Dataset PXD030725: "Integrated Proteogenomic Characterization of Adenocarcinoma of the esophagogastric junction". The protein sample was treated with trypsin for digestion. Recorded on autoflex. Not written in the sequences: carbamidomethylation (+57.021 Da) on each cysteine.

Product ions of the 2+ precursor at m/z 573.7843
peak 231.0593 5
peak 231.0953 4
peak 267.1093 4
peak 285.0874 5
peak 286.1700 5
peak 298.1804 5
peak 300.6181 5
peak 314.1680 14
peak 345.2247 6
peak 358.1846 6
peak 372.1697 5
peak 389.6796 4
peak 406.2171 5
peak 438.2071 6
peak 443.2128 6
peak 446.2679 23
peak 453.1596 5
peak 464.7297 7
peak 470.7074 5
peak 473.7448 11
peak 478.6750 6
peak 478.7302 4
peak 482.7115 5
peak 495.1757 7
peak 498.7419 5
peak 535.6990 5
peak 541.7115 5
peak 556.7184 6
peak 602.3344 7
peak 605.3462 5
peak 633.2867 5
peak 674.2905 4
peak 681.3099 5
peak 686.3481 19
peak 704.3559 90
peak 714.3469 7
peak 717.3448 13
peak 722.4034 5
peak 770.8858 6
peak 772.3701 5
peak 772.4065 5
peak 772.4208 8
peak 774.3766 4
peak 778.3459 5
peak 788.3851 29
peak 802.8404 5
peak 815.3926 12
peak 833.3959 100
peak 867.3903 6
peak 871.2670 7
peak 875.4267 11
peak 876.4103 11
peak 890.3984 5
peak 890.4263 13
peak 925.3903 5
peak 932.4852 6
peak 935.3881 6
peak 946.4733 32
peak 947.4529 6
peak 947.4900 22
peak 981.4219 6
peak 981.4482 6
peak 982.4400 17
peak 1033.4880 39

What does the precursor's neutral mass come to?
Result 1145.554 Da; calc: (m/z − 1.00728) × 2.

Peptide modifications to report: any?
The answer is no.

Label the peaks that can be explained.
y3+ +VAR 345.2247 | y4+ +T 446.2679 | y6+ +EE 704.3559 | y7+ +E 833.3959 | y8+ +L 946.4733 | y8++ 473.7448 | b3+ +EAL 314.1680 | b4+ +E 443.2128 | y6-H2O+ 686.3481 | y7-H2O+ 815.3926 | internal ET 231.0953

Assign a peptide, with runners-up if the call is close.
EALEEETVAR
Confidence: very high

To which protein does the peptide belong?
Rab GTPase-binding effector protein 2 (RABEP2, Q9H5N1), residues 451 to 460.

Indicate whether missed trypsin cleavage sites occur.
None.